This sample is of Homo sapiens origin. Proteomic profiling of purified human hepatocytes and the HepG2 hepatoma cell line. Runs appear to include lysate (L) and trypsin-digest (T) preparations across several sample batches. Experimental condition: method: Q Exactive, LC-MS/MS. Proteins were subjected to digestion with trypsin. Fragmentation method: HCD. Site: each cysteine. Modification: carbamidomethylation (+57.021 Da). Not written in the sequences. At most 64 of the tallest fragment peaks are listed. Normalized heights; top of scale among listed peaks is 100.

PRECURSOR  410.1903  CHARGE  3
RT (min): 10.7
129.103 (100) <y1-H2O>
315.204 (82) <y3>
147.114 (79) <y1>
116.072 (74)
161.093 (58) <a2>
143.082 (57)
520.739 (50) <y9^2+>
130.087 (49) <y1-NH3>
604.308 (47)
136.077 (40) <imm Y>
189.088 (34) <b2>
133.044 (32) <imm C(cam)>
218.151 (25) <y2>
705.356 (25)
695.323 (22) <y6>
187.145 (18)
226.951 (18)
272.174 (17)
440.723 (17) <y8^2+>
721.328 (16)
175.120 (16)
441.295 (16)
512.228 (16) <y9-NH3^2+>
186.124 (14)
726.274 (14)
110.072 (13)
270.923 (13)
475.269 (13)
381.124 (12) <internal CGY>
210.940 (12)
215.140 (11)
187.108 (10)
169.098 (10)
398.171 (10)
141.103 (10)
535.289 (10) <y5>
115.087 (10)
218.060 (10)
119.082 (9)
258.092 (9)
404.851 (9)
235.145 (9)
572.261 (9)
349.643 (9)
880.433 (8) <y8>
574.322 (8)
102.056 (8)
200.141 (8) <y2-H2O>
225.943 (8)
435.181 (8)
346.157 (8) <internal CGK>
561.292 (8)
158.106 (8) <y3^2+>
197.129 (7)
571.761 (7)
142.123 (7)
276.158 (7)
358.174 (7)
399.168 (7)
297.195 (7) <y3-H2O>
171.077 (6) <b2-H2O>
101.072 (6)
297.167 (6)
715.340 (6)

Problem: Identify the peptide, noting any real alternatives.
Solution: STCGKCGYPAK, 99%

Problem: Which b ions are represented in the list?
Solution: b2.

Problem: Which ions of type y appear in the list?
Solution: y1, y2, y3, y5, y6, y8 and y9.

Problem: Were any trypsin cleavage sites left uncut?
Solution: 1: after K5.